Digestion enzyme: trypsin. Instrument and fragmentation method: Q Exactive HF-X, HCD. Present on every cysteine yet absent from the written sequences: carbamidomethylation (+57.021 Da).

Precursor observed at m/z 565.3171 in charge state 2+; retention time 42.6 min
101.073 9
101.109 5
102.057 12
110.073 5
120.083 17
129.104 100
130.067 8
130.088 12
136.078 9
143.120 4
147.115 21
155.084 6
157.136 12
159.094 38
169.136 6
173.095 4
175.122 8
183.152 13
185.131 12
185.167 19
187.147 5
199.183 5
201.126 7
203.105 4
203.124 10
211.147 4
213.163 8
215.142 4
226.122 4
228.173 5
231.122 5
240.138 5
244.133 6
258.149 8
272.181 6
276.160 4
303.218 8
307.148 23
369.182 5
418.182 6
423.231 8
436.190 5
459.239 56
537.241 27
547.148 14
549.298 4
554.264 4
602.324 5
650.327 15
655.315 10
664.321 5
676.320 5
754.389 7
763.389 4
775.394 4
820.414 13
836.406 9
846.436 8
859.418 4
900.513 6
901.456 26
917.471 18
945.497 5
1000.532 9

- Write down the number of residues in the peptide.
  The peptide has 11 residues.

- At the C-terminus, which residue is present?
  Lysine, K.

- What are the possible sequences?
  VLPGVDSISDK
Estimated confidence: confident, 99%

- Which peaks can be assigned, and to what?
  147.115 -> y1 +K, 549.298 -> y5, 664.321 -> y6 +D, 763.389 -> y7 +V, 820.414 -> y8 +G, 917.471 -> y9 +P, 459.239 -> y9^2+, 213.163 -> b2 +VL, 129.104 -> y1-18, 130.088 -> y1-17, 244.133 -> y2-18, 185.167 -> a2, 369.182 -> internal PGVD, 101.109 -> K immonium
Another precursor seems to contribute: KVFVTMFEK/2 at m/z 564.82, with 228.173 -> b2, 276.160 -> y2, 423.231 -> y3, 754.389 -> y6, 901.456 -> y7, 1000.532 -> y8